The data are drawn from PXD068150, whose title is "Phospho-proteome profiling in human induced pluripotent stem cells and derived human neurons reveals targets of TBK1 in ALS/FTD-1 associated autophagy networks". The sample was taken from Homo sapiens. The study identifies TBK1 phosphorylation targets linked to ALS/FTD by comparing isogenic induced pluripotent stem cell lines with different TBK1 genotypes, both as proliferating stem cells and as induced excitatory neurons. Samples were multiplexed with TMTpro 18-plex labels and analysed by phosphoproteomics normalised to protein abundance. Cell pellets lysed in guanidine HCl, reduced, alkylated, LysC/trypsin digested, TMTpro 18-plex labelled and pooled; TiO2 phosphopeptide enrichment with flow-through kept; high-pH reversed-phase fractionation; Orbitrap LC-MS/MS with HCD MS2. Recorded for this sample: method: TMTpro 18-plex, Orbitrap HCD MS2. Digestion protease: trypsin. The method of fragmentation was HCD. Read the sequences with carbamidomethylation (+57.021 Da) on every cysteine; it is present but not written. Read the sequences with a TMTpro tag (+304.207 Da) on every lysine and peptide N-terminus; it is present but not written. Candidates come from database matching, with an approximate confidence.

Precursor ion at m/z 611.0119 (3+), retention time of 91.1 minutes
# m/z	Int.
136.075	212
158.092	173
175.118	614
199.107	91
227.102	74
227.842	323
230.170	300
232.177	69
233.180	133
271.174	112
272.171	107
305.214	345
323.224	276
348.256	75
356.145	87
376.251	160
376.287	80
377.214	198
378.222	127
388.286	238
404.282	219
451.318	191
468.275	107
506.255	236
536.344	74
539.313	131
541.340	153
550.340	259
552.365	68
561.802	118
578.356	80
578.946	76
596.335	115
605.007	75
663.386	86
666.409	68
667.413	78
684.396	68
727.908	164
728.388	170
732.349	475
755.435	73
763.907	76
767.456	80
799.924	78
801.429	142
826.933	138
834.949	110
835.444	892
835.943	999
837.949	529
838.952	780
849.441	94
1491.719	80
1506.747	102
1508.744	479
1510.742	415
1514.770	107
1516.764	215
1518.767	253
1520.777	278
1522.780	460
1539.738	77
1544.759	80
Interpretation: AYQKPEETTR
Assignment confidence: confident, 99%
Other candidates: nothing close
PTMs: only the fixed ones
Monoisotopic mass: 1830.0133 Da
Organism: Homo sapiens
Measured neutral mass: 1830.014 Da
Specificity: one end was not made by the enzyme
Order taken from the database: Q3-K4, P5-E6
What each peak is: 175.118 y1 | 732.349 y6 | 305.214 cleaved tag | 550.340 b4 2+ | 506.255 y4 | 136.075 Y immonium | 377.214 y3 | 158.092 y1-NH3 | 728.388 y9 2+ | 727.908 b7 2+ | 376.251 b1 | 541.340 b4-H2O 2+ | 539.313 b2 | 356.145 internal-PEE | 663.386 b6 2+ | 348.256 a1 | 605.007 precursor-H2O 3+